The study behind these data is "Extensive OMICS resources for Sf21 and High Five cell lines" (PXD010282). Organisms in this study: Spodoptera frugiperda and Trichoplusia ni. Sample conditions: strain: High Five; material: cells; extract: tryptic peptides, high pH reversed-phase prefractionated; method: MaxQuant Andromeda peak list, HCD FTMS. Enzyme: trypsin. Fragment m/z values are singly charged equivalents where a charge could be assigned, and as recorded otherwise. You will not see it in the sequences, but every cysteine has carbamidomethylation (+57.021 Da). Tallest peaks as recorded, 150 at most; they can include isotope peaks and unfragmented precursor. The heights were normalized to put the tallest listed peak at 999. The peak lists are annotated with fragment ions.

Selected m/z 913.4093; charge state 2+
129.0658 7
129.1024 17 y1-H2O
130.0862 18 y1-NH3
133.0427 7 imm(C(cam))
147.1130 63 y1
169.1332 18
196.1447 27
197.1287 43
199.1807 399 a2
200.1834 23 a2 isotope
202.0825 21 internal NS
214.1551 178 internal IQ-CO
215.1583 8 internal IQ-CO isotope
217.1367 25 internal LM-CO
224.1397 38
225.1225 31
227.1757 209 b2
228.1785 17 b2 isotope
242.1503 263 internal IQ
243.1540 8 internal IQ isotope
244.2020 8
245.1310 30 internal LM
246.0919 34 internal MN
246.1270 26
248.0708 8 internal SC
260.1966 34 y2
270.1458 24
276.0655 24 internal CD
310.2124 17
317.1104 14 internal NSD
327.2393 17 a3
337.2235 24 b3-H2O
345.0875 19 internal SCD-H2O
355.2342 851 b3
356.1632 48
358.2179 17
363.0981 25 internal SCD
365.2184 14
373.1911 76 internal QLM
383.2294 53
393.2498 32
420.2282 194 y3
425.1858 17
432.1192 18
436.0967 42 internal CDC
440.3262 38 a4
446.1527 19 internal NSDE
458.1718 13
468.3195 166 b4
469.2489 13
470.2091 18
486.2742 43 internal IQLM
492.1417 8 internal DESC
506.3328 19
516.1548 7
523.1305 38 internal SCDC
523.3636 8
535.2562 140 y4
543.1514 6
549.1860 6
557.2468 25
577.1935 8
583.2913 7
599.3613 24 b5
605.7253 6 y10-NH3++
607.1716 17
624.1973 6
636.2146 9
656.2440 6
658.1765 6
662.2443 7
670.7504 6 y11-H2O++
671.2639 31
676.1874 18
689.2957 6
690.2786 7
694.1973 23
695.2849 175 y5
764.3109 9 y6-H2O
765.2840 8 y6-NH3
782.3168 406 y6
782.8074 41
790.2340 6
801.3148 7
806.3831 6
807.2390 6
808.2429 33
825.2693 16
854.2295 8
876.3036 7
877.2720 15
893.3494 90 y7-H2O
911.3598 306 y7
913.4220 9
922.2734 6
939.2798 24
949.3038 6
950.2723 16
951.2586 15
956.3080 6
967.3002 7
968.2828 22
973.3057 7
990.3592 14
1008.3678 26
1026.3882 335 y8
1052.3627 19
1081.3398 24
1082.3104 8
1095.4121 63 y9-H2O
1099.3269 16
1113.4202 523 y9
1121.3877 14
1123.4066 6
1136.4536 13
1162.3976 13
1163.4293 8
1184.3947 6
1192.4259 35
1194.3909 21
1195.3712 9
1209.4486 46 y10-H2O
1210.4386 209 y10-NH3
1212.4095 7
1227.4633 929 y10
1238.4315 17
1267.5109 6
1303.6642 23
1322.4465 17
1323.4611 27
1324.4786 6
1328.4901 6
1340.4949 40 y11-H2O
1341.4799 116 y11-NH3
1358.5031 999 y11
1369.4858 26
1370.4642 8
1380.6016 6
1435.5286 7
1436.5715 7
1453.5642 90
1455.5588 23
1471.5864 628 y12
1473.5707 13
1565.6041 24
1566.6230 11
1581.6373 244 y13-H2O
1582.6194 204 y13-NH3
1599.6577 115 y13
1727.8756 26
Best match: LIQLMNSDESCDCIK, probability 99%
Mass error: -0.9 ppm | Explained intensity: 85% | Bonds covered: 13 of 14 | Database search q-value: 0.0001 | Source protein: Eukaryotic translation initiation factor 4 gamma 3 isoform X1 (LOC113495640, A0A7E5VPR5) | Taxon: Trichoplusia ni | Neutral mass: 1824.804 Da